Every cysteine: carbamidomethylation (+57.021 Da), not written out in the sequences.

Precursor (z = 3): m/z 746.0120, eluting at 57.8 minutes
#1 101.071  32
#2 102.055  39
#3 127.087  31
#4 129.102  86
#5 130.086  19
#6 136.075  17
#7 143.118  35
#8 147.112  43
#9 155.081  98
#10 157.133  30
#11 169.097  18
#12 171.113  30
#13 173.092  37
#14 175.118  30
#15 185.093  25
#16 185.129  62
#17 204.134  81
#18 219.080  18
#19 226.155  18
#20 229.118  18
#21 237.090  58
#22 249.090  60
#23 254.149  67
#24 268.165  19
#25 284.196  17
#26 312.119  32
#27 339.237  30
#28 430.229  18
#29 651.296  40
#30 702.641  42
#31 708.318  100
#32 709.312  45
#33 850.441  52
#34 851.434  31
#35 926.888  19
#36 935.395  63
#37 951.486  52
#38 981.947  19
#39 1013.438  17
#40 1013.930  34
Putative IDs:
1. IPGVSGPDDEGNM[Oxidation]TYTRPEGK [good, 90%]
Chemical formula: C93H146N26O36S | Precursor error: +1.2 ppm | Explained intensity: 44% | Bond coverage: 9 of 20 | Protein: PsbP C-terminal domain-containing protein (D9Q98_005030, A0A9D4YWL4) | Organism: Chlorella vulgaris | Observed mass: 2235.014 Da | Order not shown by the fragments: S5-M13, Y15-R17, P18-E19
Explained peaks: y20^3+ 708.318, y1-18 129.102, y2 204.134, int PGV 254.149, y17^2+ 935.395, y7 850.441, y8 951.486, y1 147.112, Imm-E 102.055, y1-17 130.086, y17-17^2+ 926.888, b3 268.165, y4 430.229, Imm-Y 136.075, y19^2+ 1013.438

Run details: Sample origin: Chlorella vulgaris. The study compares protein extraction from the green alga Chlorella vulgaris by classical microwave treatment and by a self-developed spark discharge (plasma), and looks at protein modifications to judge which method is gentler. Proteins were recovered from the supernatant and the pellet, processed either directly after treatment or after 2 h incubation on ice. Sample details: material: whole cells; treatment: spark discharge; extract: pellet; time: directly processed. Proteolysis: trypsin. Instrument and fragmentation method: Q Exactive, HCD.